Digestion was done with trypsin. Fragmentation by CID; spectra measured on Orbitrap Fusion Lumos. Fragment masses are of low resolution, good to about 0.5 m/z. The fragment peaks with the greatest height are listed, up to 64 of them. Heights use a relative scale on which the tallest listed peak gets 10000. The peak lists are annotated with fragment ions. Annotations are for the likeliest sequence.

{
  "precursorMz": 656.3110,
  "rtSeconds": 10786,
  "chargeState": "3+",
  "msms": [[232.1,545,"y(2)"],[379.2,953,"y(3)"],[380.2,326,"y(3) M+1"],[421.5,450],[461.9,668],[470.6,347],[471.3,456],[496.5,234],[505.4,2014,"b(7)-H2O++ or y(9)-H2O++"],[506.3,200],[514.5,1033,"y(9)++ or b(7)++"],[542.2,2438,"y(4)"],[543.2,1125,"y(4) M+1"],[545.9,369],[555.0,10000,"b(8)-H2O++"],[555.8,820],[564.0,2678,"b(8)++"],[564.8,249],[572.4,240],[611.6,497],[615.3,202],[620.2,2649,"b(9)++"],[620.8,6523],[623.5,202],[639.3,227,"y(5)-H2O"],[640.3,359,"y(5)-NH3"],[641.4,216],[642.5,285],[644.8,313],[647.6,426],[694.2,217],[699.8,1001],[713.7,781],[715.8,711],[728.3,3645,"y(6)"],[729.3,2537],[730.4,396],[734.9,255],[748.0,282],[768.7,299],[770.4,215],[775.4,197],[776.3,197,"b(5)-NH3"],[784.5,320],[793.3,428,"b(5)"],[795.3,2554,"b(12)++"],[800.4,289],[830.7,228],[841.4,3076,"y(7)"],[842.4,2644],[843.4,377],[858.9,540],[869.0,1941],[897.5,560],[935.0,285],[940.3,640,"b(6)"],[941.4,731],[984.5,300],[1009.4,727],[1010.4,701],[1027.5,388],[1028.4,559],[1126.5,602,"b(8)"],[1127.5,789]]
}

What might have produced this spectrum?
[TMT6plex]-C[Carbamidomethyl]SNDSFSVIADYFGR
How sure: 0.99

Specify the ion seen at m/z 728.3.
That peak, m/z 728.3, is y(6): the last 6 residues (ADYFGR), charge 1+.